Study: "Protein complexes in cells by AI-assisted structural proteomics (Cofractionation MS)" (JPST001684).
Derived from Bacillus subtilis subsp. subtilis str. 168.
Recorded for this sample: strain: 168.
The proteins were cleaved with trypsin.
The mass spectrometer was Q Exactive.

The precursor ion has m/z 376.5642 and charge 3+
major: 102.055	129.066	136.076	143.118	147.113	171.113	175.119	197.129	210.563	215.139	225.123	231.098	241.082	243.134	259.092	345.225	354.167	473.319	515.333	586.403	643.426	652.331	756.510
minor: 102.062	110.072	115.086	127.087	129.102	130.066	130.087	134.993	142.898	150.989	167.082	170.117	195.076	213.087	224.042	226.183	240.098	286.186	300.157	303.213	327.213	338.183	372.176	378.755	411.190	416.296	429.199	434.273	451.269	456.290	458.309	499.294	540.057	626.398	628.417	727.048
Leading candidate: LEELGLGLRK
How sure: 0.99
PTMs: none; Elemental formula: C50H90N14O15; Calculated monoisotopic mass: 1126.6710 Da; Precursor error: -0.2 ppm; Bond coverage: 8 of 9; Protein match: DNA-directed RNA polymerase subunit alpha (rpoA, P20429); Protein positions: 303-312; Order not shown by the fragments: L1-E2
Peak labels:
mz,ion
102.06,immonium E
129.10,y1-18
130.09,y1-17
143.12,LG-28 internal
147.11,y1
171.11,LG internal
215.14,a2
225.12,b2-18
231.10,EE-28 internal
241.08,EE-18 internal
243.13,b2
259.09,EE internal
286.19,y2-17
300.16,ELG internal
303.21,y2
327.21,GLR internal
354.17,b3-18
372.18,b3
378.76,y7(2+)
416.30,y3
429.20,EELG internal
434.27,y8-18(2+)
456.29,y4-17
473.32,y4
586.40,y5
626.40,y6-17
643.43,y6
756.51,y7